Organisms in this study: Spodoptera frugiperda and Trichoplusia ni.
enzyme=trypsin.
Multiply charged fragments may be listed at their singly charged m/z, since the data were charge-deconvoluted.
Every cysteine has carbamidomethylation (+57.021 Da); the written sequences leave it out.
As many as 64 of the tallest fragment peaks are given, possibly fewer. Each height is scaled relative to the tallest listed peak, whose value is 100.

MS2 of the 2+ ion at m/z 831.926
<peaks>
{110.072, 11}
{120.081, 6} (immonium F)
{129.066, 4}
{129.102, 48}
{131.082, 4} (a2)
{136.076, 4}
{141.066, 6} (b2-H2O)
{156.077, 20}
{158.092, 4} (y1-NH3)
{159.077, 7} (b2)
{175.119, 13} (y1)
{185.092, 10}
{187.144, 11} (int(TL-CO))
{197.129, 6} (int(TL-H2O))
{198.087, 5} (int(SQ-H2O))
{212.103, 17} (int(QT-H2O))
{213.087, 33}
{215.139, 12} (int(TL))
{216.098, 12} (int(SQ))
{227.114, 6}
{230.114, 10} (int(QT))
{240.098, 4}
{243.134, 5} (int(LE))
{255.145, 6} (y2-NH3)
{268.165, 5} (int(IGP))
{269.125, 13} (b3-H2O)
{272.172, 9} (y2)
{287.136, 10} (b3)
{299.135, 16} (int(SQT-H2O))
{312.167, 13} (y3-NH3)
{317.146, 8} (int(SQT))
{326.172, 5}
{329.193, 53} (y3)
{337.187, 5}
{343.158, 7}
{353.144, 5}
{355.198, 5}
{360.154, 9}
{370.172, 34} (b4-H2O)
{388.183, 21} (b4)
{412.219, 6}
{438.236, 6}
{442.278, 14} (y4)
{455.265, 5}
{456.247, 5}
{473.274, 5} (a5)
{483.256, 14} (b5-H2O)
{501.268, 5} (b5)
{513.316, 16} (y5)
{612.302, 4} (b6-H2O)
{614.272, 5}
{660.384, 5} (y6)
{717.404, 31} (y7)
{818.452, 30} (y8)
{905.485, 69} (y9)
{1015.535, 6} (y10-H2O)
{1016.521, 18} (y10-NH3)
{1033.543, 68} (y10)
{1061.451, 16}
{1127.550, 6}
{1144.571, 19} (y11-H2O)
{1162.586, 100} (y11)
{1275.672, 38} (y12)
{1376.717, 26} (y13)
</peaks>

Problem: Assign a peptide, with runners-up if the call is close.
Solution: ASQTLEQSTGFAIGPR [99%]

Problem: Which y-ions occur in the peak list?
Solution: y1, y2, y3, y4, y5, y6, y7, y8, y9, y10, y11, y12 and y13.

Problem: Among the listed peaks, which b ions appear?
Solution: b2, b3, b4 and b5.

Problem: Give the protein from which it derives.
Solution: Exocyst complex component 7 (LOC118263296, A0A2H1X227, Spodoptera frugiperda), residues 283 to 298.

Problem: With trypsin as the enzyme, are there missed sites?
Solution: Missed sites: 0.